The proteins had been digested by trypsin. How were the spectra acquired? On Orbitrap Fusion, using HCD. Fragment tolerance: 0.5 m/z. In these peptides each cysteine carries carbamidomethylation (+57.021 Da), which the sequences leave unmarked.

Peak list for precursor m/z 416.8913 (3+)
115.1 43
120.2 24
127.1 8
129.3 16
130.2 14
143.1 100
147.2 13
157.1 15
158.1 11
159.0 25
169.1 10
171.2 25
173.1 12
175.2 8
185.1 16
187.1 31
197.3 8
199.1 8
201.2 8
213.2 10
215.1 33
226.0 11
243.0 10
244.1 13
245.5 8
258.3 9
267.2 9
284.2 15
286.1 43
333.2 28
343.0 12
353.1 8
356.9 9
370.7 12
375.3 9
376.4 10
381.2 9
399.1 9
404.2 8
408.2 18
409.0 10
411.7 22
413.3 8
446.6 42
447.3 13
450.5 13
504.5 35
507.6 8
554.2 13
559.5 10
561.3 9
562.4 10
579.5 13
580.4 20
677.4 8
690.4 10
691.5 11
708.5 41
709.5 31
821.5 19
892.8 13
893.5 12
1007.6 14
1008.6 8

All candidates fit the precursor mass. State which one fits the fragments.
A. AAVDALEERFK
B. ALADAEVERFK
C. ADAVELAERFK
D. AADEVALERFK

A
Matching b and y ions: 14 for A, 6 for B, 9 for C and 7 for D.

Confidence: 99%
Fragment annotation:
y1	147.2
y4	579.5
y5	708.5
y6	821.5
y7²⁺	446.6
y8	1007.6
y8²⁺	504.5
b2	143.1
y4-NH3	562.4
a2	115.1
imm F	120.2
y8 13C	1008.6